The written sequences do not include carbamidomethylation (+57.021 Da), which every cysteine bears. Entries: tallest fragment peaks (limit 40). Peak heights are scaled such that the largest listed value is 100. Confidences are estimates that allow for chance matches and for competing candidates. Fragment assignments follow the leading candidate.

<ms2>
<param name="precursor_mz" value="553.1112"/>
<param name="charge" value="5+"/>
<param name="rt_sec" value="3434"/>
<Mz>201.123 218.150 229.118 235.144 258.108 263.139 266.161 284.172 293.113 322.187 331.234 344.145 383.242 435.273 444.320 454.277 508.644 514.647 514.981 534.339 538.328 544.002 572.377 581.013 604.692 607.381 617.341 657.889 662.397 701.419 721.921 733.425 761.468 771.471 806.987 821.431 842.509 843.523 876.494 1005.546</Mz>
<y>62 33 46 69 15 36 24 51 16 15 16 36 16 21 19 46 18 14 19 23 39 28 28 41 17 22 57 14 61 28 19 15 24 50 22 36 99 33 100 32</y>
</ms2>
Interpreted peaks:
ion	m/z
y_2	284.172
y_3	383.242
y_4	454.277
y_5	617.341
y_7	821.431
b_11++	607.381
b_14++	771.471
b_14+++	514.647
b_15++	806.987
b_15+++	538.328
b_16+++	581.013
b_17+++	604.692
y_2-H2O	266.161
internal AEG	258.108
b_14+++ iso1	514.981
Leading candidate: GLKPVAIRLQHLSQAQAEGFYAVHK
Confidence in the match: 0.90
Chemical formula: C126H201N37O33 | Bond coverage: 10 of 24 | Source protein: Nucleoside diphosphate kinase (ndk, Q1D6I7) | Taxon: Myxococcus xanthus | Observed mass: 2760.520 Da | Residues whose order the peaks leave open: G1-H11, L12-Q14, G19-F20, H24-K25

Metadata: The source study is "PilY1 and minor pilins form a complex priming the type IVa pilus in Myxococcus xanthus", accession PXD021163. The sample was sourced from Myxococcus xanthus DK 1622. Recorded for this sample: strain: DK1622 derivative. Enzyme: trypsin. Instrument | Q Exactive.